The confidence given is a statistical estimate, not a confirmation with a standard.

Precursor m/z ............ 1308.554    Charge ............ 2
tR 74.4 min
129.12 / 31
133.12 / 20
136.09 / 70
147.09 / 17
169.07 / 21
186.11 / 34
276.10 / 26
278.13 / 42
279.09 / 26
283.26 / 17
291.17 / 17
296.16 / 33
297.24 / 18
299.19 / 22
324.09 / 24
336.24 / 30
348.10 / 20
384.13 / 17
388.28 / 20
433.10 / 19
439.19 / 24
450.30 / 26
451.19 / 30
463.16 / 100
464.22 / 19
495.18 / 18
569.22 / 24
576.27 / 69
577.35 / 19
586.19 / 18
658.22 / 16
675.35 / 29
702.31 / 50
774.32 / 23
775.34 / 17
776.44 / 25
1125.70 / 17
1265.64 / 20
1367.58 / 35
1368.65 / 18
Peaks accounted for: 147.09: y1 +K | 278.13: y2 +M | 463.16: y4 +GQ | 576.27: y5 +I | 675.35: y6 +V | 776.44: y7 +T | 1367.58: y13 | 336.24: b3 +DGY | 451.19: b4 +D | 774.32: b6 +C(cam)Y | 129.12: y1-H2O | 388.28: y3-H2O | 658.22: y6-NH3 | 433.10: b4-H2O | 136.09: Imm-Y | 464.22: y4 M+1 | 577.35: y5 M+1 | 1368.65: y13 M+1
Proposed peptides:
  DGYDC(cam)YFDNVGGEFSNTVIGQMK: 0.90
Elemental formula: C113H162N28O40S2
Bonds covered: 10 of 22
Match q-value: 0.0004
Organism: Homo sapiens
Precursor neutral mass: 2615.093 Da
Cleavage: one end was not made by the enzyme

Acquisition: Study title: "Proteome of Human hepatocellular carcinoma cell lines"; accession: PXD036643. Source species: Homo sapiens. Sample details: run type: fraction series; strain: HCCLM3; material: cultured cells; health: hepatocellular carcinoma; medium: DMEM with 10% fetal bovine serum; extract: whole-cell lysate tryptic peptides, high-pH reversed-phase fractionated; fraction: 5. enzyme=trypsin. Fragment spectra were generated by HCD and measured on Q Exactive HF. Low-resolution MS/MS; allow 0.5 m/z on fragment masses.